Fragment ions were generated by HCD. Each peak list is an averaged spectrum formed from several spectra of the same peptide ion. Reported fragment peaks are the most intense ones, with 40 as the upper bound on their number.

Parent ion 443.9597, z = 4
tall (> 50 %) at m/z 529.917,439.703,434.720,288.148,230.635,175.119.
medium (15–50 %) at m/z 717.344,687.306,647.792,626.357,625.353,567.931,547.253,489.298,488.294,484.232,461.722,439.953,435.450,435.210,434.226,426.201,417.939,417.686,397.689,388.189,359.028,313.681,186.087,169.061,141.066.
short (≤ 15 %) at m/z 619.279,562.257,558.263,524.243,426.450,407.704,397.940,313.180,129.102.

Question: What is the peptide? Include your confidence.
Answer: ANHRGGSGNFAEDRER (confidence 99%)

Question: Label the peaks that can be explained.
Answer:
- 169.06: b2-NH3+
- 175.12: y1+
- 186.09: b2+
- 230.64: y3++
- 288.15: y4++
- 388.19: y6++
- 397.69: y14++++
- 397.94: y14++++ isotope
- 417.69: b9-NH3++
- 426.20: b9++
- 439.70: p-NH3++++
- 439.95: p-NH3++++ isotope
- 461.72: y7++
- 484.23: y13+++
- 529.92: y14+++
- 547.25: y9++
- 558.26: y4-NH3+
- 567.93: y15+++
- 619.28: y11++
- 647.79: y12++
- 687.31: y5-NH3+